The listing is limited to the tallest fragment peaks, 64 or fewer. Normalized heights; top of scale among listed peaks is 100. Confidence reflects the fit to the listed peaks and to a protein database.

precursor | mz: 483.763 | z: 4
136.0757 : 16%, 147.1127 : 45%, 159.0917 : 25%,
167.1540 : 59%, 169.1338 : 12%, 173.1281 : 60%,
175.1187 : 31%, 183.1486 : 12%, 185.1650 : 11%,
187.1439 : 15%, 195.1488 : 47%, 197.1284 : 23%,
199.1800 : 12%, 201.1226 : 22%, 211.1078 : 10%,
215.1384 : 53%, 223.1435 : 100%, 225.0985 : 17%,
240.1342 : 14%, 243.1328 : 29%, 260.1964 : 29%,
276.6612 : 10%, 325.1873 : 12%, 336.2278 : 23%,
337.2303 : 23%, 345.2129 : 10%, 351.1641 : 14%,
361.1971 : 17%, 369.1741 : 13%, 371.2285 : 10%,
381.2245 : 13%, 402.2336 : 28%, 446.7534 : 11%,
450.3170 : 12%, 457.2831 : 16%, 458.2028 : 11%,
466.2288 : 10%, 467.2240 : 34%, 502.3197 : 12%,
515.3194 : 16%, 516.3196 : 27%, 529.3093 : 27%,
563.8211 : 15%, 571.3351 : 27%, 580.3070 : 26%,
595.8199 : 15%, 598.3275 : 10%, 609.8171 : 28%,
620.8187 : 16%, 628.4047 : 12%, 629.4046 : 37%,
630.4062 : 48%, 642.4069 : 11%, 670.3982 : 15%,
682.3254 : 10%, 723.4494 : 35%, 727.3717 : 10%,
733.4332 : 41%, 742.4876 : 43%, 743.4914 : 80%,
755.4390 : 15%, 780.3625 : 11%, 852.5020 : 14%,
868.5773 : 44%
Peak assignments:
y(1) +K 147.1127
y(2) +I 260.1964
y(7) 755.4390
y(8)^2 +H 446.7534
b(2) +LS 201.1226
b(4) +HE 467.2240
b(5) +L 580.3070
a(2) 173.1281
Proposed peptide: LSHELLEAFHNQGPVIK (0.90)
Mods: none
Elemental formula: C88H138N24O25
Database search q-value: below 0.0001
Observed mass: 1931.023 Da
Order not fixed by the main ion series: L1-S2, H3-E4, L6-F9, N11-V15

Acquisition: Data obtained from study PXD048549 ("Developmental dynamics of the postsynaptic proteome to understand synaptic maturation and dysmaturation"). The study's record names Callithrix jacchus and Mus musculus. The sample: health: normal; time: adult; extract: postsynaptic density fraction. Proteolysis: trypsin. Instrument: Q Exactive HF-X; fragmentation: HCD.